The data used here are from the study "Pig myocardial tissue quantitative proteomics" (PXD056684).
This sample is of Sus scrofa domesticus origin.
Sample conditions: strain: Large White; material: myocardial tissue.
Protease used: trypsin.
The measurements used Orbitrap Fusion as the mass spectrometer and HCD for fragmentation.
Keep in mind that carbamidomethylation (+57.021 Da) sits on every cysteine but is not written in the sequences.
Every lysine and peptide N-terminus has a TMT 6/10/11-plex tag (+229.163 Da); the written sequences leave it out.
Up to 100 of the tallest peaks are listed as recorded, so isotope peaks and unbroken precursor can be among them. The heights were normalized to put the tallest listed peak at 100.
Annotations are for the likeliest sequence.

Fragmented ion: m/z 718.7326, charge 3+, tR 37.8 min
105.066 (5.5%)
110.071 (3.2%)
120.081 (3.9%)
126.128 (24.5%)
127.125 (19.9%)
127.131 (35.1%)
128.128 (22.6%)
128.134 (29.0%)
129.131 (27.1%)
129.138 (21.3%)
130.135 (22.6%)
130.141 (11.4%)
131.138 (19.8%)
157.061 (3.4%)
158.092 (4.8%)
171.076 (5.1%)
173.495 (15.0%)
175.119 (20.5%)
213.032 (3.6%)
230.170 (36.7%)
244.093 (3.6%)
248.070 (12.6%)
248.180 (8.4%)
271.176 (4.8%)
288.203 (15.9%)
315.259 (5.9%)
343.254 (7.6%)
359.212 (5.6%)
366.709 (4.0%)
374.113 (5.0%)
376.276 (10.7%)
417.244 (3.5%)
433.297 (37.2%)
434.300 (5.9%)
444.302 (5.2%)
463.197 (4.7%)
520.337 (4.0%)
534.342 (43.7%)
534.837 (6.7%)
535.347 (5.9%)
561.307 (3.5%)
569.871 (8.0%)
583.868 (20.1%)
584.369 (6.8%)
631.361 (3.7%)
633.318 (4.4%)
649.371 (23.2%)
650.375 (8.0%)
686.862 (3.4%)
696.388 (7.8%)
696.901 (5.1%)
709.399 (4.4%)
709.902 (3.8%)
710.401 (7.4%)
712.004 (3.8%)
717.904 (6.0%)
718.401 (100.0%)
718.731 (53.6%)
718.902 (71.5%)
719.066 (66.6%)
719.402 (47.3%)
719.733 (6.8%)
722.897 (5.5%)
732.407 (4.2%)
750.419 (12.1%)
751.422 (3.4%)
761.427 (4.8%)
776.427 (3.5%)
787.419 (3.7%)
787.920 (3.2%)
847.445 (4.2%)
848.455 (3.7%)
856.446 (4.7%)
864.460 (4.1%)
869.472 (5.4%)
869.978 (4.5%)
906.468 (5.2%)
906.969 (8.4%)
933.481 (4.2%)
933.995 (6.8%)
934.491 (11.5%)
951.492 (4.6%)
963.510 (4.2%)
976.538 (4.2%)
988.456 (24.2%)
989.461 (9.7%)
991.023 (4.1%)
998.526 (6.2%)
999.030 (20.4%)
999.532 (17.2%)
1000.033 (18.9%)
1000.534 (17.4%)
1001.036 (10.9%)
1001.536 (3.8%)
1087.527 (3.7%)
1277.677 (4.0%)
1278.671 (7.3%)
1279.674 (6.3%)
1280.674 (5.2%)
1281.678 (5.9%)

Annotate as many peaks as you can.
175.119  y1
288.203  y2
417.244  y3
633.318  y5
988.456  y8
1087.527  y9
722.897  y10 2+
787.419  y11 2+
906.468  y13 2+
343.254  b1
444.302  b2
710.401  b4
583.868  b6 2+
869.472  b11 2+
933.995  b12 2+
158.092  y1-NH3
271.176  y2-NH3
315.259  a1
718.731  precursor 3+
110.071  Imm-H
230.170  intact tag
126.128  reporter ion
127.125  reporter ion
127.131  reporter ion
128.128  reporter ion
128.134  reporter ion
129.131  reporter ion
129.138  reporter ion
130.135  reporter ion
130.141  reporter ion
131.138  reporter ion
584.369  b6 2+ isotope
719.066  precursor 3+ isotope
719.402  precursor 3+ 2nd isotope
719.733  precursor 3+ 3rd isotope
787.920  y11 2+ isotope
869.978  b11 2+ isotope
906.969  y13 2+ isotope
934.491  b12 2+ isotope
989.461  y8 isotope

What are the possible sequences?
ITHEKVPEESEELR, probability 0.99
Further peaks fit a co-eluting peptide: ETTVTSATQIR, charge 2, m/z 718.40; its peaks: b3 561.307, b5 761.427, y7 776.427, b6 848.455, y9 976.538